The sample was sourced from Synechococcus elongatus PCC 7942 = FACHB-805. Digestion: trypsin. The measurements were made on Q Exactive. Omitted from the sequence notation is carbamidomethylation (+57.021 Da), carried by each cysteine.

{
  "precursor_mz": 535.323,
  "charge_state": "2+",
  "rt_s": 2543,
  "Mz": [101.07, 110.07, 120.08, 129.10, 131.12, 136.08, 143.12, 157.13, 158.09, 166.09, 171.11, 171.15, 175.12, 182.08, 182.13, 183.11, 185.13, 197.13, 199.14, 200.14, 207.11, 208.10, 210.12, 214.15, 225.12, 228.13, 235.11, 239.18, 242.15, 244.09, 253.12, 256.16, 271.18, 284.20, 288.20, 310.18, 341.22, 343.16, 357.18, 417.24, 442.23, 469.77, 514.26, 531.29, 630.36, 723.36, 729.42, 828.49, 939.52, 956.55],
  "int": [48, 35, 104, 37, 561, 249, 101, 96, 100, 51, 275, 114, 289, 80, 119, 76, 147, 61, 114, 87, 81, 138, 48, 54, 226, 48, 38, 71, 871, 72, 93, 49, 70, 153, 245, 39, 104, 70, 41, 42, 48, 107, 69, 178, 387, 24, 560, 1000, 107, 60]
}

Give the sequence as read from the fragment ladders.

The precursor sits at m/z 535.323 with charge 2+, so the neutral mass is 1068.631 Da.

Reading the y ions from the C-terminus, with water plus a proton (19.018) as the start:
y1 175.12: +156.10 = R
y2 288.20: +113.08 = L/I
y3 417.24: +129.04 = E
y4 531.29: +114.05 = N
y5 630.36: +99.07 = V
y6 729.42: +99.06 = V
y7 828.49: +99.07 = V
y8 956.55: +128.06 = Q
Gap between the last y ion and the whole peptide (MH+): 113.09 = L/I

With a proton (1.007) as the starting point, the b ladder from the N-terminus reads:
b2 242.15: +241.14 = a gap (could be L/I + Q, in either order)
b3 341.22: +99.07 = V

Calculated mass 1068.629 Da; matched peptide IQVVVNELR. The ladders do not distinguish L from I.

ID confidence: high, 99%
Ion assignments: y1+ 175.12 | y2+ 288.20 | y3+ 417.24 | y4+ 531.29 | y5+ 630.36 | y6+ 729.42 | y7+ 828.49 | y8+ 956.55 | b2+ 242.15 | b3+ 341.22 | y1-NH3+ 158.09 | y2-NH3+ 271.18 | y4-NH3+ 514.26 | y8-NH3+ 939.52 | y8-H2O++ 469.77 | b2-NH3+ 225.12 | a2+ 214.15 | VV-CO internal 171.15 | VV internal 199.14 | QV-CO internal 200.14 | QV internal 228.13 | NE internal 244.09 | VNE internal 343.16 | NEL internal 357.18 | VVNE internal 442.23 | imm(Q) 101.07